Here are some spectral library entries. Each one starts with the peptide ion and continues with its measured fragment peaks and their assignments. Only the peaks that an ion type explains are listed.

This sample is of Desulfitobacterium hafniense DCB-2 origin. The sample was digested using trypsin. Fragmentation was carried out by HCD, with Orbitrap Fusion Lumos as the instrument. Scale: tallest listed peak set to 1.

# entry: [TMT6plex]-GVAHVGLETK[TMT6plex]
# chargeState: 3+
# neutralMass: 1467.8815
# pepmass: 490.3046
    110.072/0.16 imm(H)
    181.111/0.02 int AH-28
    209.106/0.02 int AH
    209.142/0.04 int HV-28
    215.142/0.02 int LE-28
    230.173/0.29 intact tag
    237.138/0.02 int HV
    243.137/0.01 int LE
    287.196/0.12 b(1)
    297.685/1.00 b(4)^2
    347.221/0.06 b(5)^2
    358.270/0.15 a(2)
    375.732/0.26 b(6)^2
    376.281/0.24 y(1)
    386.265/0.53 b(2)
    429.309/0.05 a(3)
    457.303/0.99 b(3)
    459.319/0.01 y(2)-18
    477.330/0.28 y(2)
    566.369/0.11 a(4)
    588.364/0.07 y(3)-18
    594.365/0.10 b(4)
    606.375/0.09 y(3)
    719.461/0.05 y(4)
    776.483/0.01 y(5)
Match confidence: 99%

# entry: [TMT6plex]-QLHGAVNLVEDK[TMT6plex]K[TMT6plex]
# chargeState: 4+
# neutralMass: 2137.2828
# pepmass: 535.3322
    110.072/0.31 imm(H)
    195.089/0.03 int HG
    200.141/0.07 int NL-28
    214.120/0.06 int VN
    228.136/0.05 int NL
    230.172/0.20 intact tag
    304.692/0.53 b(3)^2
    327.205/0.03 int VNL
    330.237/0.05 a(1)
    333.203/1.00 b(4)^2
    358.232/0.32 b(1)
    367.274/0.30 y(2)^2
    368.722/0.57 b(5)^2
    376.279/0.08 y(1)
    418.257/0.13 b(6)^2
    424.788/0.10 y(3)^2
    443.322/0.09 a(2)
    471.317/0.52 b(2)
    475.279/0.26 b(7)^2
    489.310/0.30 y(4)^2
    531.821/0.05 b(8)^2
    538.845/0.46 y(5)^2
    580.382/0.04 a(3)
    595.387/0.24 y(6)^2
    608.378/0.10 b(3)
    643.897/0.06 y(7)-17^2
    652.409/0.42 y(7)^2
    665.400/0.08 b(4)
    701.944/0.14 y(8)^2
    733.541/0.03 y(2)
    736.437/0.10 b(5)
    737.460/0.04 y(9)^2
    757.461/0.03 y(10)-17^2
    765.974/0.12 y(10)^2
    835.506/0.03 b(6)
    949.550/0.03 b(7)
    977.613/0.07 y(4)
    1076.681/0.04 y(5)
Match confidence: 99%

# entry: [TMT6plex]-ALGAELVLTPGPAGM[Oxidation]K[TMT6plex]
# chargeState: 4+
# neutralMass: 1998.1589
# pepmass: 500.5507
    102.056/0.04 imm(E)
    141.103/0.05 int PA-28
    155.083/0.13 int PG
    169.098/0.05 int PA
    171.114/0.03 int LG
    181.098/0.02 int TP-18
    185.166/0.07 int LV-28
    187.145/0.03 int LT-28
    199.109/0.02 int TP
    213.161/0.06 int LV
    215.140/0.05 int LT
    226.120/0.06 int GPA
    230.172/0.14 intact tag
    238.120/0.02 int TPG-18
    252.136/0.04 int PGP
    256.131/0.02 int TPG
    273.214/0.04 a(1)
    301.209/0.09 b(1)
    323.174/0.05 int PGPA
    342.718/0.08 y(5)-64^2
    371.229/0.04 y(6)-64^2
    374.718/0.18 y(5)^2
    376.278/0.23 y(1)
    380.195/0.03 int PGPAG
    386.299/0.02 a(2)
    403.229/0.08 y(6)^2
    414.294/0.08 b(2)
    419.756/0.13 y(7)-64^2
    451.755/0.27 y(7)^2
    459.316/0.08 y(2)-64
    470.280/0.03 y(8)-64^2
    471.316/0.21 b(3)
    502.279/0.04 y(8)^2
    514.359/0.07 a(4)
    516.338/0.30 y(3)-64
    523.315/0.05 y(2)
    542.354/0.29 b(4)
    580.337/0.20 y(3)
    587.376/0.16 y(4)-64
    643.402/0.14 a(5)
    651.374/0.12 y(4)
    671.397/1.00 b(5)
    684.429/0.07 y(5)-64
    741.450/0.11 y(6)-64
    748.427/0.03 y(5)
    756.486/0.05 a(6)
    784.481/0.48 b(6)
    805.449/0.07 y(6)
    838.504/0.07 y(7)-64
    883.550/0.17 b(7)
    902.502/0.04 y(7)
    996.635/0.02 b(8)
Match confidence: 99%

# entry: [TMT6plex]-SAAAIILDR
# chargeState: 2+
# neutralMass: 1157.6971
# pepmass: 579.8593
    158.094/0.13 y(1)-17
    175.120/1.00 y(1)
    230.172/0.83 intact tag
    273.121/0.14 y(2)-17
    289.209/0.08 a(1)
    317.205/0.17 b(1)
    327.205/0.05 int AAAI
    360.247/0.09 a(2)
    386.206/0.10 y(3)-17
    388.243/0.22 b(2)
    403.233/0.05 y(3)
    459.285/0.52 b(3)
    502.326/0.10 a(4)
    516.317/0.06 y(4)
    530.318/0.99 b(4)
    570.855/0.06 p-18^2
    615.408/0.10 a(5)
    643.403/0.87 b(5)
    700.440/0.07 y(6)
    756.487/0.32 b(6)
    771.478/0.11 y(7)
    842.515/0.15 y(8)
    869.571/0.05 b(7)
    984.597/0.15 b(8)
Match confidence: 99%

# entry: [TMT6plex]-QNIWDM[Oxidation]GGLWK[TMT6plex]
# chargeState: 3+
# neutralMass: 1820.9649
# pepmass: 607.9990
    159.093/0.53 imm(W)
    205.065/0.09 int M[Oxidation]G
    230.172/0.36 intact tag
    262.087/0.04 int M[Oxidation]GG
    263.071/0.08 int DM[Oxidation]
    273.170/0.11 y(2)-17^2
    302.116/0.06 int WD
    320.093/0.03 int DM[Oxidation]G
    330.236/0.05 a(1)
    358.231/0.20 b(1)
    376.278/0.73 y(1)
    377.115/0.03 int DM[Oxidation]GG
    444.280/0.09 a(2)
    472.275/0.73 b(2)
    545.332/0.04 y(2)-17
    557.365/0.36 a(3)
    562.359/1.00 y(2)
    585.360/0.74 b(3)
    675.444/0.15 y(3)
    732.465/0.13 y(4)
    743.445/0.07 a(4)
    771.440/0.15 b(4)
    789.487/0.23 y(5)
    872.524/0.05 y(6)-64
    886.468/0.42 b(5)
    987.551/0.07 y(7)-64
    1026.527/0.04 b(7)-64
    1083.548/0.10 b(8)-64
    1147.547/0.08 b(8)
    1148.549/0.08 b(8) isotope
Match confidence: 99%

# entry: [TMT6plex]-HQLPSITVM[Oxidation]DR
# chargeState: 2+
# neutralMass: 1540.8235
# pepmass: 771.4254
    110.072/0.07 imm(H)
    158.093/0.12 y(1)-17
    175.120/0.70 y(1)
    230.171/1.00 intact tag
    273.121/0.08 y(2)-17
    280.167/0.08 int LPS-18
    290.147/0.13 y(2)
    298.177/0.09 int LPS
    339.236/0.30 a(1)
    367.231/0.66 b(1)
    399.226/0.07 int PSIT
    467.296/0.12 a(2)
    495.291/0.97 b(2)
    573.302/0.06 y(5)-64
    580.380/0.18 a(3)
    608.375/0.66 b(3)
    739.423/0.10 p-64^2
    773.419/0.06 y(7)-64
    792.460/0.08 b(5)
    870.471/0.56 y(8)-64
    905.544/0.06 b(6)
    934.469/0.08 y(8)
    935.471/0.09 y(8) isotope
    983.555/0.19 y(9)-64
    1111.614/0.18 y(10)-64
Match confidence: 99%